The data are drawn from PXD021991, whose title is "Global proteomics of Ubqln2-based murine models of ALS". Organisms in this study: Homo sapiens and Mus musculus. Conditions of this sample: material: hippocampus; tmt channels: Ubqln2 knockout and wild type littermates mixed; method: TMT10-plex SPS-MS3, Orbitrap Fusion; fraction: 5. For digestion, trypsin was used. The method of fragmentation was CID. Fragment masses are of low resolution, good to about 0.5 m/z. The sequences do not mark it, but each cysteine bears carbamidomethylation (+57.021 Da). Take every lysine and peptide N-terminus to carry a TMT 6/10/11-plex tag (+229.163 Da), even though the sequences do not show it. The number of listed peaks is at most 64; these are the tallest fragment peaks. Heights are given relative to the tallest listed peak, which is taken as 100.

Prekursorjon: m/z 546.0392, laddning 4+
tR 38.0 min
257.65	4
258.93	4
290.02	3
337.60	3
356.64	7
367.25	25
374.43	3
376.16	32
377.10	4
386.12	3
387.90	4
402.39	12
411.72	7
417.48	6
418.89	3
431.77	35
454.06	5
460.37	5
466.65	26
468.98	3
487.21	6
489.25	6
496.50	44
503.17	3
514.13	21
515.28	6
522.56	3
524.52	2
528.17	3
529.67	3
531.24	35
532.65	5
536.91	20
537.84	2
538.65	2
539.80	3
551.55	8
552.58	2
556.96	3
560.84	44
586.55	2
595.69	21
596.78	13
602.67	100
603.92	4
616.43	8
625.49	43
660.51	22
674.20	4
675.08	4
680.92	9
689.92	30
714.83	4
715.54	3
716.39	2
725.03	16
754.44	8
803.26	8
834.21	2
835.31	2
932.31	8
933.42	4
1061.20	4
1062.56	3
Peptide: GVQCEEEEEEKK, secure, 99%
Calculated mass: 2180.1239 Da; Precursor mass error: +1.7 ppm; Explained intensity: 63%; Bonds covered: 10 of 11; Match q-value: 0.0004
Annotation:
y2++: 367.25
y1: 376.16
y1 isotope: 377.10
b2: 386.12
b5++: 402.39
y3++: 431.77
b6++: 466.65
y4++: 496.50
b3: 514.13
b3 isotope: 515.28
b7++: 531.24
y5++: 560.84
b8++: 595.69
y6-H2O++: 616.43
y6++: 625.49
b9++: 660.51
b4: 674.20
y7-H2O++: 680.92
y7++: 689.92
b10++: 725.03
y8++: 754.44
b5: 803.26
b6: 932.31
b6 isotope: 933.42